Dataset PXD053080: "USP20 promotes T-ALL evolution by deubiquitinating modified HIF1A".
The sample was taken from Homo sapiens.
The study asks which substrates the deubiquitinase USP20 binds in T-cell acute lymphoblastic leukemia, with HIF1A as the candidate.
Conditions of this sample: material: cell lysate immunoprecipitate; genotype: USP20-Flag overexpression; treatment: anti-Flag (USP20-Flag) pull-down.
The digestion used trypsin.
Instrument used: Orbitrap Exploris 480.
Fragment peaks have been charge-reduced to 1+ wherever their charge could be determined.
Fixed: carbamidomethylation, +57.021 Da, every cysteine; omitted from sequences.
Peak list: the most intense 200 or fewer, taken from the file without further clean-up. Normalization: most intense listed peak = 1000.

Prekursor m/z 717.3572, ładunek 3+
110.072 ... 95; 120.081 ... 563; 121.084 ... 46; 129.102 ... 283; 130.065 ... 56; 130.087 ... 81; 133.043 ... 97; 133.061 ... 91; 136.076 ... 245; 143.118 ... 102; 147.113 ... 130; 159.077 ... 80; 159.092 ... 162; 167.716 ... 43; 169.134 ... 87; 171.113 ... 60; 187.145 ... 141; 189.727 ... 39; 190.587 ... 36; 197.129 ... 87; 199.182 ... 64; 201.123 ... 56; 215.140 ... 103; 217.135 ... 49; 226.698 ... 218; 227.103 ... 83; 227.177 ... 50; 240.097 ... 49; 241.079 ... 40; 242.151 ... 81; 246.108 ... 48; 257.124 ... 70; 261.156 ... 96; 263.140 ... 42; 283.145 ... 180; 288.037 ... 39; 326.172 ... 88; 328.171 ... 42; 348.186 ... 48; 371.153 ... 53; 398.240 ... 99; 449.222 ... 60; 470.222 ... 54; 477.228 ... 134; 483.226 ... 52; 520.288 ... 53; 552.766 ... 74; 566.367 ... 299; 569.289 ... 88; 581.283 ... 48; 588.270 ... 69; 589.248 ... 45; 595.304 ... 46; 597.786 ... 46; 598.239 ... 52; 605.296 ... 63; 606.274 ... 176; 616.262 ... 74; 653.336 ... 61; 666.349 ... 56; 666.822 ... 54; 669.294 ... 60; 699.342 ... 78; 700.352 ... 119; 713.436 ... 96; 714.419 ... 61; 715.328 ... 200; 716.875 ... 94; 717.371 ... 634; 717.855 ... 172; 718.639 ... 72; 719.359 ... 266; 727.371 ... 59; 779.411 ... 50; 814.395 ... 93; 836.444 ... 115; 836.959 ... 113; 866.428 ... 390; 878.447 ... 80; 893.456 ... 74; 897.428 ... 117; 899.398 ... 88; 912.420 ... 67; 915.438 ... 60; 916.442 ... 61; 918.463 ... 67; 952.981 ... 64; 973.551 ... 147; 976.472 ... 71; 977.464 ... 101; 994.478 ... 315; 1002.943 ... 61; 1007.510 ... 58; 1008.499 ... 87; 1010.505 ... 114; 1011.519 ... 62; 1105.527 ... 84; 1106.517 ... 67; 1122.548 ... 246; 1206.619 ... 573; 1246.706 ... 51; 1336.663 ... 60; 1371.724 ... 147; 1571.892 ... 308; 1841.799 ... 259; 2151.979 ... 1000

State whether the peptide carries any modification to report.
Negative.

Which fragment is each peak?
147.113 = y(1), 261.156 = y(2), 348.186 = y(3), 477.228 = y(4), 606.274 = y(5), 719.359 = y(6), 866.428 = y(7), 994.478 = y(8), 1122.548 = y(9), 1336.663 = y(11), 952.981 = y(17)++, 159.077 = b(2), 246.108 = b(3), 616.262 = b(7), 715.328 = b(8), 814.395 = b(9), 915.438 = b(10), 129.102 = y(1)-H2O, 130.087 = y(1)-NH3, 588.270 = y(5)-H2O, 589.248 = y(5)-NH3, 976.472 = y(8)-H2O, 977.464 = y(8)-NH3, 1105.527 = y(9)-NH3, 552.766 = y(9)-H2O++, 598.239 = b(7)-H2O, 897.428 = b(10)-H2O, 1010.505 = b(11)-H2O, 371.153 = internal-PGSE, 470.222 = internal-PGSEV, 120.081 = imm F, 121.084 = imm F M+1, 916.442 = b(10) M+1

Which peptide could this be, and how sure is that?
1. TGSPGSEVVTLQQFLEESNK	99%

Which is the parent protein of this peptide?
Girdin (CCDC88A, Q3V6T2), residues 1673 to 1692.

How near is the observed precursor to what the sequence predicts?
Computed m/z 717.3586, giving -1.9 ppm error.

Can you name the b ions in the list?
b2, b3, b7, b8, b9 and b10.

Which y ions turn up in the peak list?
y1, y2, y3, y4, y5, y6, y7, y8, y9, y11 and y17.